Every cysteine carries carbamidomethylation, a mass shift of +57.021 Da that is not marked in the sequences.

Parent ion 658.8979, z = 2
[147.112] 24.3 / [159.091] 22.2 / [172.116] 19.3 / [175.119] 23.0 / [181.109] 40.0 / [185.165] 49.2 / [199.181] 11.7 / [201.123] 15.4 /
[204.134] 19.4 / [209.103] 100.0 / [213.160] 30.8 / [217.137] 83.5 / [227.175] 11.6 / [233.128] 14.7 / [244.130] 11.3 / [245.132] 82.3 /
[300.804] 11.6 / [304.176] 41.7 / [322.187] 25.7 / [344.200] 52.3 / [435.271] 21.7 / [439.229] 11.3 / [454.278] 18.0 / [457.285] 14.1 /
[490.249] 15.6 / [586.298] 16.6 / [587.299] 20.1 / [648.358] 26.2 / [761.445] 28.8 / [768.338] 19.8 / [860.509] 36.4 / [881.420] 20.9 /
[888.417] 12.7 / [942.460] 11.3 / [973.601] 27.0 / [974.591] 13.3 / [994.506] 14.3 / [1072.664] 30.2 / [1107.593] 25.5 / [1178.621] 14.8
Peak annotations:
ion	m/z
y1	147.11
y2	204.13
y4	454.28
y6	648.36
y7	761.45
y8	860.51
y9	973.60
y10	1072.66
b2	245.13
b3	344.20
b4	457.29
a2	217.14
int. IV-CO	185.17
int. IV	213.16
Candidates:
1. MIVIVLGHHLGK, 99%
Formula: C61H105N17O13S; Calculated monoisotopic mass: 1315.7798 Da; Mass error: +1.1 ppm; Intensity explained: 48%; Stretches of unproven order: M1-I2, G7-H8, H9-L10

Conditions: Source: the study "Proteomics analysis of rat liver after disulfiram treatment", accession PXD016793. Species of origin: Rattus norvegicus. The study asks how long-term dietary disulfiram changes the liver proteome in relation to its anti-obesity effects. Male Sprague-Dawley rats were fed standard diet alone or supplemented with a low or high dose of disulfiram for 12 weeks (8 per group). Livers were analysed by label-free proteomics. Experimental condition: strain: Sprague-Dawley; material: liver; treatment: none (standard diet alone); dose: 0 mg/kg body weight; medium: standard diet; time: 12 weeks. Cleaved with trypsin. MS2 spectra: HCD, acquired on Q Exactive.